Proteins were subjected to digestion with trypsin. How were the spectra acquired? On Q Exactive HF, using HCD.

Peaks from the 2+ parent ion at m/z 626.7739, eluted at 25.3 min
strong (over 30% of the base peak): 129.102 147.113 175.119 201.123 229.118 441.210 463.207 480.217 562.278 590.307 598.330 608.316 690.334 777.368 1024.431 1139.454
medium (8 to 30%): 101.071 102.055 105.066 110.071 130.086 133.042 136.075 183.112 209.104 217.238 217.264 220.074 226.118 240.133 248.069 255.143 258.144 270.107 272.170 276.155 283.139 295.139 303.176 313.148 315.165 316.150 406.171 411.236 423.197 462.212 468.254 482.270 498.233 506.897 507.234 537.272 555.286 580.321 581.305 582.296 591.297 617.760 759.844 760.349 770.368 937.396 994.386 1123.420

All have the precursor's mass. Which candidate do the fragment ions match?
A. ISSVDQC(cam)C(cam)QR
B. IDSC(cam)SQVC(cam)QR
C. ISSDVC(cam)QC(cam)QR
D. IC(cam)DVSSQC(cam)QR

IDSC(cam)SQVC(cam)QR, candidate B.

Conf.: 0.99
What each peak is: 175.12 [y1 +R], 303.18 [y2 +Q], 463.21 [y3 +C(cam)], 562.28 [y4 +V], 690.33 [y5 +Q], 777.37 [y6 +S], 937.40 [y7 +C(cam)], 1024.43 [y8 +S], 1139.45 [y9 +D], 229.12 [b2 +ID], 316.15 [b3 +S], 201.12 [a2], 315.17 [internal SQV], 101.07 [imm Q], 133.04 [imm C(cam)]